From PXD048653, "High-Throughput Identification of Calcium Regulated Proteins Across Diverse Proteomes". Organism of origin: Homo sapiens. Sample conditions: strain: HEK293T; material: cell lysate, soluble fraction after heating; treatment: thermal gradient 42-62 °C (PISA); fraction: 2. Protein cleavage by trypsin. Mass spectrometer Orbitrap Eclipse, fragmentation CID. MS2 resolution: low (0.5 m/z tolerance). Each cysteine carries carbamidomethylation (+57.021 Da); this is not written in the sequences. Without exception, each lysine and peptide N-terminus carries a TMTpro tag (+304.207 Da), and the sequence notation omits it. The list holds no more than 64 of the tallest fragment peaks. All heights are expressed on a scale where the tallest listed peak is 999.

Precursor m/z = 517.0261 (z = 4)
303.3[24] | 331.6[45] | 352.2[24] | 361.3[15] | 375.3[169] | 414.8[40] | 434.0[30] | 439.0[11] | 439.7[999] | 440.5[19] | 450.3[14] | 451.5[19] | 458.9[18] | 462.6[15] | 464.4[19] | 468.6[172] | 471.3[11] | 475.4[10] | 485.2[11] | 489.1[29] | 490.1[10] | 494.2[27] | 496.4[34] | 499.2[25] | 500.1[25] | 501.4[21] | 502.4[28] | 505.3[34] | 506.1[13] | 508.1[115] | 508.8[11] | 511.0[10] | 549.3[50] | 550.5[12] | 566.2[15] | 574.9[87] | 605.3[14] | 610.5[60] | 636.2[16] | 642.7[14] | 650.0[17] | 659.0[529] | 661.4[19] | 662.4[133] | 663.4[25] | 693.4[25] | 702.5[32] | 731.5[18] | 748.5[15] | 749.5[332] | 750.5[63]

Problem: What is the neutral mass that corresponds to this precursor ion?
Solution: From (m/z − 1.00728) × 4 we get 2064.075 Da.

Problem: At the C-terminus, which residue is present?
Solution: Lysine, K.

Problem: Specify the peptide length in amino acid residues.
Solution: Residues: 13.

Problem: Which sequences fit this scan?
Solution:
- EDLSPAFDHSPNK, 99%

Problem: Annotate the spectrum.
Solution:
y9^3 439.7
y9^2 or b9^2 659.0
y4 or b4 749.5
y10^3 468.6
y4^2 or b4^2 375.3
y3 or b3 662.4
y7^2 574.9
y8^2 610.5
b2 549.3
y6^2 501.4
b2 iso1 550.5

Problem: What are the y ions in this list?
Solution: y6, y7, y8, y9 and y10.

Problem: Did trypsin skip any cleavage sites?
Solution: Missed cleavages: none.

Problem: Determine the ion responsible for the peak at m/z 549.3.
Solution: m/z 549.3, ion b2, the first 2 residues (ED), charge 1+.